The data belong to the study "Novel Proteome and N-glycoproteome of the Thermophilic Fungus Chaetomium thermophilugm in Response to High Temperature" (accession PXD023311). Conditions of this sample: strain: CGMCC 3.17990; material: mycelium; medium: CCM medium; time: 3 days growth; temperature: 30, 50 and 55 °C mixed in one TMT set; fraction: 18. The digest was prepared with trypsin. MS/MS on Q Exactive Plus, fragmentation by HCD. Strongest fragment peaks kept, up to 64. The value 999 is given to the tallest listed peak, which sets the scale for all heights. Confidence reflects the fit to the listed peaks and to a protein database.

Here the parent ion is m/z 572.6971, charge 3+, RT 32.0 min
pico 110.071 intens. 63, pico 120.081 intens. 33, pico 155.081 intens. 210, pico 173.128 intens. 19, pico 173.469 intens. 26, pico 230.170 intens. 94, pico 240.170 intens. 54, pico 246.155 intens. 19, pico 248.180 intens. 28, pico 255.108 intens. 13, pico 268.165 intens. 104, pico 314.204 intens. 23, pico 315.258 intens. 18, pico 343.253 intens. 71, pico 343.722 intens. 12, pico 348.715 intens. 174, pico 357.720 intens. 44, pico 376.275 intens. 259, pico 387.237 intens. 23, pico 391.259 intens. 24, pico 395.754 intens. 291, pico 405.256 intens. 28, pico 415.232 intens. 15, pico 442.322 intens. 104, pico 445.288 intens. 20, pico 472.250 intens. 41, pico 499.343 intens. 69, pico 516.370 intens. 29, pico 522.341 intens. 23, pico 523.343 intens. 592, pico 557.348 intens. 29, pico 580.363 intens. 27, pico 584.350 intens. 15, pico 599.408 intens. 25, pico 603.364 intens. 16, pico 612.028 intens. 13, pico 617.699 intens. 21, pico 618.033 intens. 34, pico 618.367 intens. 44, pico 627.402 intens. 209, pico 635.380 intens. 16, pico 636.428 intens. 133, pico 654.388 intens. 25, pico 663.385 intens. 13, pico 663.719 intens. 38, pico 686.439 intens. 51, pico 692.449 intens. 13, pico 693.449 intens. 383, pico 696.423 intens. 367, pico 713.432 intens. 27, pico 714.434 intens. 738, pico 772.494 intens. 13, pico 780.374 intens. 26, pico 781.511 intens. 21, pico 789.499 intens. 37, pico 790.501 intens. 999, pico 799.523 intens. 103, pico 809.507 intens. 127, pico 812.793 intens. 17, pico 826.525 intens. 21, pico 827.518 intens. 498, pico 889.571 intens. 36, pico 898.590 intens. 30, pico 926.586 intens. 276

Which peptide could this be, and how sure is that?
(tmt)-IVGQSIVPGIFK(tmt)
Probability correct: 0.99
Alternatives: none

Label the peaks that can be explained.
imm(F) = 120.081, internal-PG = 155.081, cleaved tag = 230.170, internal-PGI = 268.165, a1 = 315.258, b1 = 343.253, y1 = 376.275, y5-NH3++ = 387.237, y5++ = 395.754, internal-PGIF = 415.232, b2 = 442.322, y6++ = 445.288, b3 = 499.343, y2 = 523.343, a4 = 599.408, b4 = 627.402, y3 = 636.428, a5 = 686.439, y4 = 693.449, b5-H2O = 696.423, b5 = 714.434, y5 = 790.501, a6 = 799.523, b6-H2O = 809.507, b6 = 827.518, y6 = 889.571, a7 = 898.590, b7 = 926.586